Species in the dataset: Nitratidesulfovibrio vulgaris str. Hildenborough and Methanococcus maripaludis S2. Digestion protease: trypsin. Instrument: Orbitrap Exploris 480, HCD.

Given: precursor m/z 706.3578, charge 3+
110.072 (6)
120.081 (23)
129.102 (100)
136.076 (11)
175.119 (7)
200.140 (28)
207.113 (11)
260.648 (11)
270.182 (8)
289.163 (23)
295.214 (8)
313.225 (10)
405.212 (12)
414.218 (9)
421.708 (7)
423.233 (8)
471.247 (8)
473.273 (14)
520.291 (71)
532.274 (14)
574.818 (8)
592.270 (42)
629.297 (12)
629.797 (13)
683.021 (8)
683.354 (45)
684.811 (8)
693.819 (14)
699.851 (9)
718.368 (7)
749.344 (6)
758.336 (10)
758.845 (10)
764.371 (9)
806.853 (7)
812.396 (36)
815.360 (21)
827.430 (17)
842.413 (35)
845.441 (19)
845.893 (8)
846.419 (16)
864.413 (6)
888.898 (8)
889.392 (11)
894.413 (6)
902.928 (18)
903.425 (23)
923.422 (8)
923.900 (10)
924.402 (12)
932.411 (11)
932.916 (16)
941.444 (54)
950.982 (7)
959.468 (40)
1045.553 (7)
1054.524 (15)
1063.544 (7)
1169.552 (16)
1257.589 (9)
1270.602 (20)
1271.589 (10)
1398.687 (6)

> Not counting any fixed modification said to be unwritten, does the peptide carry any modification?
No, nothing to report.

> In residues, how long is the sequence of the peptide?
Residue count: 17.

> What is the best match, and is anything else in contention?
AKLNYEKTDIEEYPTFR (0.99)

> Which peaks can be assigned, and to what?
120.081: Imm-F
136.076: Imm-Y
175.119: y1
200.140: b2
260.648: y4++
295.214: b3-H2O
313.225: b3
423.233: y3
520.291: y4
532.274: b9++
683.354: y5
699.851: y11++
764.371: y12++
812.396: y6
894.413: y14-NH3++
902.928: y14++
903.425: y14++ M+1
923.422: y7-H2O
941.444: y7
959.468: y15++
1054.524: y8
1063.544: b9
1169.552: y9
1270.602: y10
1398.687: y11
Probable co-eluting peptide: SGKLSPSTSISFNEESNDVHISTDGGR, 4+, precursor 706.09. Ions: y3 289.163, b5 473.273, y6 592.270, y8 842.413, b9 845.441, b11 1045.553, y12 1257.589